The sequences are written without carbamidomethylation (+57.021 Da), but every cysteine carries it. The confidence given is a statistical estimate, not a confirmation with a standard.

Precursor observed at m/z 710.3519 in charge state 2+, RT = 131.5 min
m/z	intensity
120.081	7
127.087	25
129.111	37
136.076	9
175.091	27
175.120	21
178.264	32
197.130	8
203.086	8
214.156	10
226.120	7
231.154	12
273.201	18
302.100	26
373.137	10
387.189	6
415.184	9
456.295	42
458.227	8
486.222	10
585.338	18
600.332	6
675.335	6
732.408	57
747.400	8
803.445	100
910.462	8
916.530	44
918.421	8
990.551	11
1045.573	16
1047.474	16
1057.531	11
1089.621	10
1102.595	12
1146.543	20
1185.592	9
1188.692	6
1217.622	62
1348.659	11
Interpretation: AMN[Deamidated]GEIAFEPALR, probability 99%
Molecular formula: C62H98N16O20S; Calculated monoisotopic mass: 1418.6864 Da; Explained intensity: 60%; Cleavages seen: 10 of 12; From protein: Phosphoserine phosphatase (serB, Q2K6H3); Organism: Rhizobium etli; Precursor neutral mass: 1418.689 Da; Residues whose order the peaks leave open: P10-L12
Annotated peaks: y1 = 175.120, y4 = 456.295, y5 = 585.338, y6 = 732.408, y7 = 803.445, y8 = 916.530, y9 = 1045.573, y10 = 1102.595, y11 = 1217.622, y12 = 1348.659, b2 = 203.086, a2 = 175.091, internal N[Deamidated]GE = 302.100, internal N[Deamidated]GEI = 415.184, imm(F) = 120.081

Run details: Species sampled: Rhizobium etli CFN 42. Experimental condition: strain: CFN42; material: bacteroids from root nodules; setting: symbiosis with Phaseolus vulgaris; time: 18 days post-inoculation. Protease for the digest: trypsin. Peptides were fragmented with HCD and the spectra were recorded on LTQ.